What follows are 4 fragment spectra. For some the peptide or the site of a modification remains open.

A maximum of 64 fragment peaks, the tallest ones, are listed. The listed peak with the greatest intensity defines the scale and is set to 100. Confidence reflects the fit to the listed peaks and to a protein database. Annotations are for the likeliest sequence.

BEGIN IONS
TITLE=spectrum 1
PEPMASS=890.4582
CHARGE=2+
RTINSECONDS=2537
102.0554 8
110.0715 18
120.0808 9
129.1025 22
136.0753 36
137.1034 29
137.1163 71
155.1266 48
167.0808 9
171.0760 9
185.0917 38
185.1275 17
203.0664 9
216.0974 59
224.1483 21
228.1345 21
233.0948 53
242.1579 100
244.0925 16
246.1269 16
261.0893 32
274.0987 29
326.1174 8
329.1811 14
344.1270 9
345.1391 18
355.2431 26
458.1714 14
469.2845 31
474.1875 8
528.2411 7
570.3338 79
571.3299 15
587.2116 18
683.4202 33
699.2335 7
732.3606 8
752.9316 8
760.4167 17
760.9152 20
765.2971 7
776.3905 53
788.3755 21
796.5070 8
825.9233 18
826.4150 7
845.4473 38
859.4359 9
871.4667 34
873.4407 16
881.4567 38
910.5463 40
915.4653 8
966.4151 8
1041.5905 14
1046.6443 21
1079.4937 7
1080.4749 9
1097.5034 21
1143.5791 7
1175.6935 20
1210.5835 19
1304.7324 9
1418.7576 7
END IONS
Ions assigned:
m/z 102.06: a1
m/z 137.12: y1-H2O
m/z 155.13: y1
m/z 216.10: internal TN
m/z 224.15: y2-H2O
m/z 228.13: internal NI
m/z 233.09: a2
m/z 242.16: y2
m/z 244.09: internal NE
m/z 261.09: b2
m/z 329.18: internal ITN
m/z 344.13: b3-H2O
m/z 345.14: internal TNE
m/z 355.24: y3
m/z 458.17: b4-H2O
m/z 469.28: y4
m/z 570.33: y5
m/z 587.21: b5-H2O
m/z 683.42: y6
m/z 760.42: y13²⁺
m/z 760.92: y13²⁺ isotope
m/z 796.51: y7
m/z 825.92: y14²⁺
m/z 881.46: prec-H2O²⁺
m/z 910.55: y8
m/z 966.42: b8-H2O
m/z 1046.64: y9
m/z 1079.49: b9-H2O
m/z 1080.47: b9-NH3
m/z 1097.50: b9
m/z 1175.69: y10
m/z 1210.58: b10
m/z 1304.73: y11
m/z 1418.76: y12
Candidate: EMTNEEK[Label:13C(6)15N(2)]NIITNLSK[Label:13C(6)15N(2)]
Est. probability: 99%
Elemental formula: C61[13C]12H126N16[15N]4O28S | Precursor mass error: -2.1 ppm | Intensity explained: 64% | Bond coverage: 14 of 14

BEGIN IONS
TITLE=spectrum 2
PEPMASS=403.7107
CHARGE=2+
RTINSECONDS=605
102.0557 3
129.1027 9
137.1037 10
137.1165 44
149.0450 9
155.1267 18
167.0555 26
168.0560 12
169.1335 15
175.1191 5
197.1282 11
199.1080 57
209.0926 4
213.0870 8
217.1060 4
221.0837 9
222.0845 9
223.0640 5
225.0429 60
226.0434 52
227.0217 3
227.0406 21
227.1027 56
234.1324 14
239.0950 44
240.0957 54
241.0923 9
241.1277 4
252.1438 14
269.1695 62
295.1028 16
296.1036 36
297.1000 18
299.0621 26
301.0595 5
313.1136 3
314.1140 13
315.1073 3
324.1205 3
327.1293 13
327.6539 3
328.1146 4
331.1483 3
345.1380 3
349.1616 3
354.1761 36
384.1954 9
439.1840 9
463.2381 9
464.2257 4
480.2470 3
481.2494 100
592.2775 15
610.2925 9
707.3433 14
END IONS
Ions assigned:
m/z 102.06: immonium E
m/z 137.12: y1-H2O
m/z 155.13: y1
m/z 169.13: a2
m/z 197.13: b2
m/z 241.13: y4²⁺
m/z 252.14: y2-NH3
m/z 269.17: y2
m/z 327.13: internal PDN
m/z 354.18: y6²⁺
m/z 384.20: y3
m/z 439.18: internal PEPD
m/z 463.24: y4-H2O
m/z 464.23: y4-NH3
m/z 481.25: y4
m/z 592.28: y5-H2O
m/z 610.29: y5
m/z 707.34: y6
Candidate: VPEPDNK[Label:13C(6)15N(2)]
Est. probability: 99%
Elemental formula: C28[13C]6H55N7[15N]2O13 | Precursor mass error: +0.9 ppm | Intensity explained: 39% | Bond coverage: 6 of 6

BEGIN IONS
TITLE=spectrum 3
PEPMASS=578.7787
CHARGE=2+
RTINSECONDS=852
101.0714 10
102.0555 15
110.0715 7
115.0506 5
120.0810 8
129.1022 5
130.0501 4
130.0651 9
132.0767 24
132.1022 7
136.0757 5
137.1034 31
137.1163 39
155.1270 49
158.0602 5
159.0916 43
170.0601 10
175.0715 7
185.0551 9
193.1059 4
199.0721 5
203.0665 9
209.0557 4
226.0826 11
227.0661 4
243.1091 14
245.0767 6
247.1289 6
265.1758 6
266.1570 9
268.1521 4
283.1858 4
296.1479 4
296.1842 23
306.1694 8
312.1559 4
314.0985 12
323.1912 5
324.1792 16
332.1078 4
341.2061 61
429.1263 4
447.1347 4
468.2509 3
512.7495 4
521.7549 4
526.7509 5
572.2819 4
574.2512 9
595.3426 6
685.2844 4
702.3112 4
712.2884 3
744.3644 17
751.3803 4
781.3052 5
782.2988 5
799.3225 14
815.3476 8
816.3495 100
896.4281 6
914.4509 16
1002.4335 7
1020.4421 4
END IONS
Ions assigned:
m/z 101.07: immonium Q
m/z 102.06: immonium E
m/z 136.08: immonium Y
m/z 137.12: y1-H2O
m/z 155.13: y1
m/z 159.09: immonium W
m/z 226.08: b2-NH3
m/z 227.07: internal ED-H2O
m/z 243.11: b2
m/z 245.08: internal ED
m/z 324.18: y2-NH3
m/z 341.21: y2
m/z 512.75: y7-H2O²⁺
m/z 521.75: y7²⁺
m/z 572.28: b4
m/z 574.25: internal YR[Label:13C(6)15N(4)]ED
m/z 751.38: y5
m/z 799.32: b6-NH3
m/z 816.35: b6
m/z 896.43: y6-H2O
m/z 914.45: y6
m/z 1002.43: b7
Candidate: NQYR[Label:13C(6)15N(4)]EDWK[Label:13C(6)15N(2)]
Est. probability: 99%
Elemental formula: C38[13C]12H71N9[15N]6O16 | Precursor mass error: +0.0 ppm | Intensity explained: 58% | Bond coverage: 6 of 7

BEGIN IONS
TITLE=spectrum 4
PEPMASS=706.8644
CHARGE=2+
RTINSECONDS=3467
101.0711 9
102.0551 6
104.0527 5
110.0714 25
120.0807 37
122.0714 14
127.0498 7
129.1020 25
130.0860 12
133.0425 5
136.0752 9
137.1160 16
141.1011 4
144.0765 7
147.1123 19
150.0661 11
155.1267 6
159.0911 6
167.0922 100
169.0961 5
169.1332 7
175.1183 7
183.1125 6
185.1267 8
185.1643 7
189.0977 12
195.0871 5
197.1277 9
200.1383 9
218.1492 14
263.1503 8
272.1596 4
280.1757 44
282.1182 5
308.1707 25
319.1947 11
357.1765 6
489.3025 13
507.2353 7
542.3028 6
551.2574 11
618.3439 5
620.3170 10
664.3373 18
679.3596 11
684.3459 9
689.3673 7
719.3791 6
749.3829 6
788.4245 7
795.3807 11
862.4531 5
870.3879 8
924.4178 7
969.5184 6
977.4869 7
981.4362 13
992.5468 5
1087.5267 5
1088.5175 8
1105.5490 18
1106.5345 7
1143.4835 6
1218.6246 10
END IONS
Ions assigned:
m/z 101.07: immonium Q
m/z 102.06: immonium E
m/z 104.05: immonium M
m/z 110.07: immonium H
m/z 129.10: y1-H2O
m/z 130.09: y1-NH3
m/z 147.11: y1
m/z 167.09: a1
m/z 200.14: y2-H2O
m/z 218.15: y2
m/z 272.16: internal GLT
m/z 280.18: a2
m/z 308.17: b2
m/z 319.19: y3
m/z 357.18: internal LQD
m/z 489.30: y5
m/z 551.26: b4
m/z 618.34: y6
m/z 664.34: b5
m/z 749.38: y7
m/z 795.38: b6
m/z 862.45: y8
m/z 924.42: b7
m/z 977.49: y9
m/z 981.44: b8
m/z 1087.53: y10-H2O
m/z 1088.52: y10-NH3
m/z 1105.55: y10
m/z 1218.62: y11
Candidate: H[Carbamidomethyl]LQDLMEGLTAK
Est. probability: 65%
Could also be: [Carbamidomethyl]-HLQDLMEGLTAK (20%)
Localization is not certain.

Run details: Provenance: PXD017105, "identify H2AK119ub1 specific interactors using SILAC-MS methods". Source species: Homo sapiens. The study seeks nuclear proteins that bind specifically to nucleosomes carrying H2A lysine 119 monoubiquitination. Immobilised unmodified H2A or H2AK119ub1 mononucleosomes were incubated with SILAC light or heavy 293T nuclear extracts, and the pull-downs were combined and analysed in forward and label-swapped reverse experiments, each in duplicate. The sample: strain: HEK293T; material: nuclear extract pull-down; extract: mononucleosome pull-down, in-gel digest; bait: H2AK119ub1 mononucleosome and unmodified H2A mononucleosome mixed. Digestion enzyme: trypsin. Which instrument and fragmentation? Q Exactive and HCD.